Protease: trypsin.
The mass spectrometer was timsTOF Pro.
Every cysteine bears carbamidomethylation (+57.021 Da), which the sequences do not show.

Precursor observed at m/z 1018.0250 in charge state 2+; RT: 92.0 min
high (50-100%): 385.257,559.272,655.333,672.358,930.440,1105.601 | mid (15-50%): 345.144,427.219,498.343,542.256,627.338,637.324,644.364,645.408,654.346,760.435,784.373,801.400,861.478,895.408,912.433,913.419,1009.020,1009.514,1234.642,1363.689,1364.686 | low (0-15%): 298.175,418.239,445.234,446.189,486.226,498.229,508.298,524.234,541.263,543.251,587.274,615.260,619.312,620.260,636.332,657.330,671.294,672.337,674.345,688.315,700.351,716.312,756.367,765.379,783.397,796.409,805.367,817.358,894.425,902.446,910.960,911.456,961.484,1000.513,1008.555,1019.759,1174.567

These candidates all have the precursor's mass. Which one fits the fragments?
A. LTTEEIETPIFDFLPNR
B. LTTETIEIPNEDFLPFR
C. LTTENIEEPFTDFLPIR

Option: C; peptide: LTTENIEEPFTDFLPIR. b and y ions matched to peaks: 3 for A, 3 for B and 17 for C.

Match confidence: secure
Fragment assignments:
y9 1105.601
y3 385.257
b6 672.358
b5 559.272
b6-NH3 655.333
b8 930.440
b7 801.400
y11 isotope 1364.686
y10 1234.642
y11 1363.689
b8-NH3 913.419
y7 861.478
y4 498.343
precursor-NH3²⁺ 1009.514
y5 645.408
a6 644.364
y6 760.435
b8-H2O 912.433
b6-H2O 654.346
b7-NH3 784.373
precursor-H2O²⁺ 1009.020
b4-H2O 427.219
b4 445.234
y15-NH3²⁺ 902.446
b7-H2O 783.397
y8 1008.555
b5-H2O 541.263
y15²⁺ isotope 911.456
int. TTEN 446.189
b3-H2O 298.175
y16²⁺ 961.484
y15²⁺ 910.960
b10 1174.567